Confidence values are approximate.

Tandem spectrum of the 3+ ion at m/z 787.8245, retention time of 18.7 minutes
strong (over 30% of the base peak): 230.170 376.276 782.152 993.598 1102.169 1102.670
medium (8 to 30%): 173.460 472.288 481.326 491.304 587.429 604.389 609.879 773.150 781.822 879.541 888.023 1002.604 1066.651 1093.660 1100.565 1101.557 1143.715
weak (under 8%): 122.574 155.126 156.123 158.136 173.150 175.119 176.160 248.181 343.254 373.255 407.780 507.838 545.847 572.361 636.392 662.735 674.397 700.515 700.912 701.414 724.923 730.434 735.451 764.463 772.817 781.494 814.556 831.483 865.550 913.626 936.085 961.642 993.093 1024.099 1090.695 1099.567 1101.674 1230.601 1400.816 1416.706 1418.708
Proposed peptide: [+229.1629]-K[+229.1629]LNVTEQEK[+229.1629]IDK[+229.1629]
Posterior probability: 99%
Other candidates: -
Mods: a TMT 6/10/11-plex tag on the N-terminus, a TMT 6/10/11-plex tag on K1, a TMT 6/10/11-plex tag on K9 and a TMT 6/10/11-plex tag on K12
Theoretical neutral mass: 2360.4450 Da
Precursor error: +2.8 ppm
Share of listed intensity explained: 53%
Bonds covered: 11 of 11
Protein: Alpha-enolase (ENO1, P06733)
Organism: Homo sapiens
Marked peaks: 230.170 = cleaved tag; 376.276 = y1; 407.780 = b3^2+; 481.326 = y4^2+; 491.304 = y2; 507.838 = b5^2+; 545.847 = y5^2+; 572.361 = b6^2+; 587.429 = b1; 604.389 = y3; 609.879 = y6^2+; 636.392 = b7^2+; 674.397 = y7^2+; 700.515 = b2; 700.912 = b8^2+; 701.414 = b8^2+ iso1; 724.923 = y8^2+; 781.822 = precursor-H2O^3+; 782.152 = precursor-NH3^3+; 814.556 = b3; 831.483 = y10^2+; 879.541 = b9^2+; 888.023 = y11^2+; 913.626 = b4; 936.085 = b10^2+; 961.642 = y4; 993.598 = b11^2+; 1090.695 = y5; 1143.715 = b6; 1400.816 = b8

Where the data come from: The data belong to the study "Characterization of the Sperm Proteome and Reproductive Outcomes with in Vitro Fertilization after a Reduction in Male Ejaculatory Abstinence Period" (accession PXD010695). The sample under study is from Homo sapiens. Experimental condition: material: sperm from semen; clinical group: normal. Digested with trypsin. Instrument = Orbitrap Fusion; fragmentation = HCD.